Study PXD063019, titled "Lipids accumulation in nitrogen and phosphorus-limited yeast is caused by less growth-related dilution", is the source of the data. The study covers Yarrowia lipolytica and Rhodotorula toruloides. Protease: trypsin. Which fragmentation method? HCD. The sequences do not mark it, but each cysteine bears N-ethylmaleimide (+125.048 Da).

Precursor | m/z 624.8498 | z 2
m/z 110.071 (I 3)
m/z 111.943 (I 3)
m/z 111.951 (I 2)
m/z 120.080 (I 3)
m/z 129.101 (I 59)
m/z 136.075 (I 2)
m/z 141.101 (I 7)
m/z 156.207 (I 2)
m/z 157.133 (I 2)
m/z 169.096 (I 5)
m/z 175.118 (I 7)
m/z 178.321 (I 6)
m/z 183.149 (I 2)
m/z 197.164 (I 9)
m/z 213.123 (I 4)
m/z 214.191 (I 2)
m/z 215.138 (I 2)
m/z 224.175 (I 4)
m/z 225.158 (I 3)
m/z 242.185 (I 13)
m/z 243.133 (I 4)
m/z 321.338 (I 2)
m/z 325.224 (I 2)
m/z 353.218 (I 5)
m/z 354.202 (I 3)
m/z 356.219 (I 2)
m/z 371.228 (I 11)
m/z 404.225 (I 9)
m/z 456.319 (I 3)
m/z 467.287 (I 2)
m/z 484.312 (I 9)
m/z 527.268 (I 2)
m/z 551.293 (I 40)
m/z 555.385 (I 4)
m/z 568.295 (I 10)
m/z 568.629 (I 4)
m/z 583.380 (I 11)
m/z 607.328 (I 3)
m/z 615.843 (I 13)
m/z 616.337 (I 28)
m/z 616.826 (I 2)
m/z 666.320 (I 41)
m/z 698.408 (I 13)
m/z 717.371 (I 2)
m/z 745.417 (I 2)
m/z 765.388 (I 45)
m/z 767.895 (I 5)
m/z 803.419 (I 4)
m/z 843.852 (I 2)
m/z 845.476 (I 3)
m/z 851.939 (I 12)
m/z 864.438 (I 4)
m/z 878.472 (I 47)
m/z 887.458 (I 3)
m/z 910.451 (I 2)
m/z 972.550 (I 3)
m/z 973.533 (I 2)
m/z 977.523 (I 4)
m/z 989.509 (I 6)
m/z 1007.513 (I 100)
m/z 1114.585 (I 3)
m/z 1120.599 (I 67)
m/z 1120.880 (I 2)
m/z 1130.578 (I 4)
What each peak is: 1007.513 -> y9, 1120.599 -> y10, 878.472 -> y8, 765.388 -> y7, 666.320 -> y6, 551.293 -> y5, 616.337 -> precursor-17(2+), 242.185 -> b2, 698.408 -> b6, 615.843 -> precursor-18(2+), 371.228 -> b3, 583.380 -> b5, 404.225 -> y4, 484.312 -> b4, 175.118 -> y1, 989.509 -> y9-18, 353.218 -> b3-18, 224.175 -> b2-18, 243.133 -> internal LE, 555.385 -> a5, 456.319 -> a4, 225.158 -> b2-17, 845.476 -> b7, 120.080 -> imm F, 354.202 -> b3-17, 214.191 -> a2, 467.287 -> b4-17, 973.533 -> b9, 356.219 -> internal LEL, 215.138 -> internal LE-28
Peptide matches:
1. KLELVDFGATR | firm
Modifications: none
Precursor mass error: -1.9 ppm
Intensity explained: 74%
Cleavages seen: 9 of 10
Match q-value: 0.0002
Residues the ladder does not order: G8-A9